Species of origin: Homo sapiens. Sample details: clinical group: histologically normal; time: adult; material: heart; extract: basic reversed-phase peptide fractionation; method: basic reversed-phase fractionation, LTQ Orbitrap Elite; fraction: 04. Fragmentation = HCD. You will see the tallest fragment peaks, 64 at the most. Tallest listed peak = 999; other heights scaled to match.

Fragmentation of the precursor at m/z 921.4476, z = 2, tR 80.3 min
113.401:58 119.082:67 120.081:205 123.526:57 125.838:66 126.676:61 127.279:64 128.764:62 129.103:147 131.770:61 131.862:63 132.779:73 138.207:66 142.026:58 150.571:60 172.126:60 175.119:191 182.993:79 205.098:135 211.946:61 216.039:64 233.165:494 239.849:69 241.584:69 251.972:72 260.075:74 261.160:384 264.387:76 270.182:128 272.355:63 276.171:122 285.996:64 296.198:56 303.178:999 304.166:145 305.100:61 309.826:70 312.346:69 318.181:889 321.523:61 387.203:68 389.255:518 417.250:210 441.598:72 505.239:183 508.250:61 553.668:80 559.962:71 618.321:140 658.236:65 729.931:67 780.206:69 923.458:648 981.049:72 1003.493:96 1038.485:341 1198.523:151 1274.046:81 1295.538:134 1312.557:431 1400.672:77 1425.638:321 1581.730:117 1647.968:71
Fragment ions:
* 175.119 = y1
* 303.178 = y2
* 505.239 = y4
* 618.321 = y5
* 923.458 = y8
* 1038.485 = y9
* 1198.523 = y10
* 1312.557 = y11
* 1425.638 = y12
* 1581.730 = y14
* 261.160 = b2
* 318.181 = b3
* 417.250 = b4
* 1295.538 = y11-17
* 233.165 = a2
* 389.255 = a4
* 205.098 = FG internal
* 270.182 = GVI internal
* 304.166 = FGV internal
* 120.081 = imm F
Best candidate: IFGVINC[Carbamidomethyl]N[Deamidated]GFTLSDQR, 99%
Chemical formula: C80H124N22O26S | Calculated mass: 1840.8778 Da | Species: Homo sapiens | Measured neutral mass: 1840.881 Da | Order not shown by the fragments: I1-F2, G9-T11, S13-D14